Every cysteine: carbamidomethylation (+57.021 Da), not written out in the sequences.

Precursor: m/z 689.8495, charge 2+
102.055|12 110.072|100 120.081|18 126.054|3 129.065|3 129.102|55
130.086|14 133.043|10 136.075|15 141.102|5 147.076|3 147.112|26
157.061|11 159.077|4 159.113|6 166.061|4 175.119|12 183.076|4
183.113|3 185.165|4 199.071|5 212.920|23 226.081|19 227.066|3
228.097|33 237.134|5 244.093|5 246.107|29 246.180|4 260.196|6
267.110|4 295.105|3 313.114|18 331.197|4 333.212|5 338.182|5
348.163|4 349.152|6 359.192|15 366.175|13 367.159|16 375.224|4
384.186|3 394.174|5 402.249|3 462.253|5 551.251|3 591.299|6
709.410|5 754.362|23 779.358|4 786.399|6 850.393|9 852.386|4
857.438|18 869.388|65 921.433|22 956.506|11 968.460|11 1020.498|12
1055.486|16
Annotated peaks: 102.055 imm E, 129.102 y1-H2O, 130.086 y1-NH3, 147.076 a2, 147.112 y1, 157.061 b2-H2O, 228.097 b3-H2O, 246.107 b3, 246.180 y2, 331.197 a4, 359.192 b4, 375.224 y3, 779.358 y6, 786.399 y7-CH4SO, 850.393 y7, 857.438 y8-CH4SO, 921.433 y8, 956.506 y9-CH4SO, 1020.498 y9
Likeliest peptide: SSALVAAM(ox)EQEVK
Posterior probability: 99%
Chemical formula: C57H99N15O22S; Precursor error: +2.5 ppm; Intensity explained: 38%; Bonds covered: 8 of 12; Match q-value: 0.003; Source protein: Fibrinogen C-terminal domain-containing protein (DPMN_177875, A0A9D4IJD2); Observed mass: 1377.684 Da

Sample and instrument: Material from Dreissena polymorpha was analysed. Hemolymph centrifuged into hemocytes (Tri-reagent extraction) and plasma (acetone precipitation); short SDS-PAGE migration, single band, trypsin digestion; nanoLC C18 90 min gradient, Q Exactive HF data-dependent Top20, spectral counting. The digest was prepared with trypsin. Data were collected on Q Exactive HF.